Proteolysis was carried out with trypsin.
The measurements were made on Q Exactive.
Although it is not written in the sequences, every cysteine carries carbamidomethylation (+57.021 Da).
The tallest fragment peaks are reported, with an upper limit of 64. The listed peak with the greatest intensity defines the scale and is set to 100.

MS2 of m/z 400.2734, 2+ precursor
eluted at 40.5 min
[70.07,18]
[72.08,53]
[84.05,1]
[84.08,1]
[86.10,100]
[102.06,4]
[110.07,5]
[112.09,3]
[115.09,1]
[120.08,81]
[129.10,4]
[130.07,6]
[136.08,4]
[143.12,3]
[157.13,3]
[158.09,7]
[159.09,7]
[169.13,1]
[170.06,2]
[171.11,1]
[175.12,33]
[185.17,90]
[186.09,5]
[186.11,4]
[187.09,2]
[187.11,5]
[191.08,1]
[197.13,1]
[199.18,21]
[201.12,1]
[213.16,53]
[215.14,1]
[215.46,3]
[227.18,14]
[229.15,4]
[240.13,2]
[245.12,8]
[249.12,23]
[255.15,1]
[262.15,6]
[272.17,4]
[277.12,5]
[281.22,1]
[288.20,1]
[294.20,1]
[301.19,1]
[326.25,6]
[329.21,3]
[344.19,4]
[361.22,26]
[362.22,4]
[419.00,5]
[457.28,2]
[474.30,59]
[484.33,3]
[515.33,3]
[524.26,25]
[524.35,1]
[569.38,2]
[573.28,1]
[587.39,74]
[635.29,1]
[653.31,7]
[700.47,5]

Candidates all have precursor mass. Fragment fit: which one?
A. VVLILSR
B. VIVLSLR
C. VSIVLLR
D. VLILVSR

D

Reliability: 0.99
What each peak is: [(72.08, "Imm-V"), (86.10, "Imm-L/I"), (112.09, "Imm-R-NH3"), (158.09, "y1-NH3"), (175.12, "y1"), (185.17, "a2"), (187.11, "int. VS"), (199.18, "int. LI-CO"), (213.16, "b2"), (227.18, "int. LI"), (245.12, "y2-NH3"), (262.15, "y2"), (294.20, "y5^2"), (326.25, "b3"), (344.19, "y3-NH3"), (361.22, "y3"), (457.28, "y4-NH3"), (474.30, "y4"), (569.38, "y5-H2O"), (587.39, "y5"), (700.47, "y6")]